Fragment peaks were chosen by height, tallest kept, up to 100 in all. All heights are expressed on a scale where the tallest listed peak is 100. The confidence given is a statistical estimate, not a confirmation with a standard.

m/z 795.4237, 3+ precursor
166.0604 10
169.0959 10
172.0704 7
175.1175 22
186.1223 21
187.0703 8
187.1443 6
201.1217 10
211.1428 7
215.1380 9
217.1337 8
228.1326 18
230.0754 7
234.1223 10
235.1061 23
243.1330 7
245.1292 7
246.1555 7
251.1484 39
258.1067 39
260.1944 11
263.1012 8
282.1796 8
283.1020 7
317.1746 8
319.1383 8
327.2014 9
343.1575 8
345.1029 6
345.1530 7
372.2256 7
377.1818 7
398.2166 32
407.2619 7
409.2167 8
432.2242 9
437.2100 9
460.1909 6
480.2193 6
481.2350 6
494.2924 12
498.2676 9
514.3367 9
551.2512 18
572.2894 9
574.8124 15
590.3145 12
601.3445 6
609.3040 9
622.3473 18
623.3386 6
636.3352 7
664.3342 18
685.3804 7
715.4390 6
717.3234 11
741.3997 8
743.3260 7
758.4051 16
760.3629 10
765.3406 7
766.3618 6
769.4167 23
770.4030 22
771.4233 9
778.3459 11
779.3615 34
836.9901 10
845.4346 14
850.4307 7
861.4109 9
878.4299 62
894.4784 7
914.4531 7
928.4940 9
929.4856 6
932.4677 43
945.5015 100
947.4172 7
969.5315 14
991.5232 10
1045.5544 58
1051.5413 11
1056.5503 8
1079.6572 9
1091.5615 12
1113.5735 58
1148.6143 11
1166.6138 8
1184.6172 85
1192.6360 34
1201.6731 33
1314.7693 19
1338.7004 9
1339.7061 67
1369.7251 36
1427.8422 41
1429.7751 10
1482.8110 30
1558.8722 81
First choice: AADFGNLNVLK(cam)AGSSLFGASFLK (good, 90%)
Modifications: carbamidomethylation on K11
Theoretical neutral mass: 2383.2536 Da
Explained intensity: 22%
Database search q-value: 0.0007
Stretches of unproven order: A1-D3, F4-V9, S15-L16, G18-A19, L22-K23
Peak identities:
y2+: 260.19
y3+: 407.26
y4+: 494.29
y6+: 622.35
y7+: 769.42
y9+: 969.53
y10+: 1056.55
y11+: 1113.57
y12+: 1184.62
y13+: 1369.73
y14+: 1482.81
b3+: 258.11
b12++: 636.34
y12-H2O+: 1166.61
internal-FGN: 319.14
internal-LNV: 327.20

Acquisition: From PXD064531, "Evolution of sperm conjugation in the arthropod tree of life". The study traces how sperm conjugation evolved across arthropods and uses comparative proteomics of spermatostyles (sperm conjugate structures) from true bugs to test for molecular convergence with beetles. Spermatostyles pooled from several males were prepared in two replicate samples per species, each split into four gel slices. The sample: organism: Cuerna striata; material: spermatostyles (pooled from several males); extract: SDS-PAGE gel slice, in-gel tryptic digest; fraction: gel slice 2. Proteolysis: trypsin. Instrument used: Orbitrap Fusion Lumos.